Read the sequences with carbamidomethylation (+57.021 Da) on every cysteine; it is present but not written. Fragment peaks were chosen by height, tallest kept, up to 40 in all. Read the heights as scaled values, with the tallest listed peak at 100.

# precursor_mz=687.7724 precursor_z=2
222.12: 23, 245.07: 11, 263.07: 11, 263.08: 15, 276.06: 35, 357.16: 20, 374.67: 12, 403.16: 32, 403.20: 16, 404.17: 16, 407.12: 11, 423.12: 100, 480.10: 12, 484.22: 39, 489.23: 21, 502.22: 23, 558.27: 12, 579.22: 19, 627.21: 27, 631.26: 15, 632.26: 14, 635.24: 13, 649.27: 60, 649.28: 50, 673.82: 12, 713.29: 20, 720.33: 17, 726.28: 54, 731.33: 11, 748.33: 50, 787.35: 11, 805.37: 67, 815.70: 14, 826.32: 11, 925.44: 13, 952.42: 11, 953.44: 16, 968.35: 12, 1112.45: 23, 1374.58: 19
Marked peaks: y2 +DE at 263.08 | y3 +C at 423.12 | y5 +GF at 627.21 | y6 +V at 726.28 | b3 +EIC at 403.16 | b4 +V at 502.22 | b5 +M[Oxidation] at 649.27 | b6 +V at 748.33 | b7 +G at 805.37 | b8 +F at 952.42 | b9 +C at 1112.45 | y2-18 at 245.07 | b4-18 at 484.22 | b5-18 at 631.26 | b7-18 at 787.35 | a6 at 720.33 | internal CD at 276.06
Rank 1: EICVM[Oxidation]VGFCDE, 99%
Calculated monoisotopic mass: 1373.5302 Da; Error: +0.1 ppm; Backbone bonds with an ion: 7 of 10; Protein: Prosaposin (Psap, P10960); Location: 262-272; Protein's organism: Rattus norvegicus; Measured neutral mass: 1373.530 Da; Order taken from the database: E1-C3, D10-E11

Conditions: Species: Rattus norvegicus. The study asks how astrocyte degeneration versus dopaminergic neuron degeneration differently changes the microglial proteome in the rat substantia nigra. Rats received sham or 6-OHDA lesions of the medial forebrain bundle combined with sham or 7-day fluorocitrate infusion into the substantia nigra (four groups). Microglia were FACS-sorted from the substantia nigra for proteomics. Sample conditions: material: microglia sorted from substantia nigra; extract: tryptic peptides (SP3). Proteins were digested with trypsin. The peptides were measured on timsTOF Pro 2.